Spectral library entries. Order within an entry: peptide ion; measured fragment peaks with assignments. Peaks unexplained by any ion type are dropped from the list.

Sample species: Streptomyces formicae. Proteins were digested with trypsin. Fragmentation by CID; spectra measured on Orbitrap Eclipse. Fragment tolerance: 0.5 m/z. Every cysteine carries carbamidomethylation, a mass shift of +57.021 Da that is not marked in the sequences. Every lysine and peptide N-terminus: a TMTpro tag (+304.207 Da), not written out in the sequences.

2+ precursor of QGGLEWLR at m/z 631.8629
271.2 0.07 [y2-NH3]
288.2 0.06 [y2]
405.3 0.09 [a1]
433.2 0.27 [b1]
434.2 0.04 [b1 M+1]
474.3 0.55 [y3]
475.2 0.09 [y3 M+1]
490.2 0.07 [b2]
622.8 0.33 [parent-H2O++]
660.4 0.17 [b4]
773.4 0.07 [y6]
789.4 1.00 [b5]
830.5 0.50 [y7]
831.4 0.06 [y7 M+1]
958.5 0.09 [b6-NH3]
975.5 0.35 [b6]
1088.6 0.47 [b7]
1089.5 0.08 [b7 M+1]
P(correct): 99%

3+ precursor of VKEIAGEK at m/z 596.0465
404.3 0.21 [b1]
418.8 0.10 [b2++]
451.2 0.30 [y1]
452.3 0.04 [y1 M+1]
483.3 0.58 [b3++]
539.8 1.00 [b4++]
575.3 0.80 [b5++]
580.2 0.08 [y2]
603.9 0.06 [b6++]
637.4 0.47 [y3]
638.3 0.09 [y3 M+1]
668.3 0.34 [b7++]
691.9 0.40 [y7++]
708.4 0.66 [y4]
709.4 0.12 [y4 M+1]
821.4 0.25 [y5]
822.4 0.07 [y5 M+1]
950.6 0.10 [y6]
P(correct): 99%

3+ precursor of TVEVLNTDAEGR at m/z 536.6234
175.0 0.03 [y1]
361.1 0.09 [y3]
372.7 0.23 [y7-H2O++]
381.6 0.08 [y7++]
423.7 1.00 [b5++]
432.3 0.14 [y4]
438.2 0.17 [y8++]
480.7 0.15 [b6++]
487.7 0.10 [y9++]
505.3 0.03 [b2]
547.3 0.22 [y5]
579.9 0.08 [b8-H2O++]
634.4 0.29 [b3]
635.4 0.04 [b3 M+1]
648.3 0.23 [y6]
688.8 0.09 [b10++]
733.5 0.89 [b4]
734.5 0.16 [b4 M+1]
762.3 0.46 [y7]
763.3 0.09 [y7 M+1]
846.5 0.26 [b5]
847.4 0.08 [b5 M+1]
960.6 0.07 [b6]
P(correct): 99%

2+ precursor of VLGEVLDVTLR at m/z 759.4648
376.2 0.15 [a1]
389.2 0.04 [y3]
404.3 0.34 [b1]
488.3 0.86 [y4]
517.3 0.20 [b2]
574.4 0.05 [b3]
603.3 0.08 [y5]
703.4 0.23 [b4]
716.5 0.10 [y6]
802.6 0.12 [b5]
815.5 0.15 [y7]
816.5 0.05 [y7 M+1]
915.5 0.07 [b6]
944.5 0.04 [y8]
1001.6 0.28 [y9]
1002.4 0.06 [y9 M+1]
1030.6 1.00 [b7]
1031.5 0.07 [b7 M+1]
1114.7 0.81 [y10]
1115.6 0.12 [y10 M+1]
1129.6 0.07 [b8]
1212.7 0.05 [b9-H2O]
1325.7 0.06 [b10-H2O]
P(correct): 99%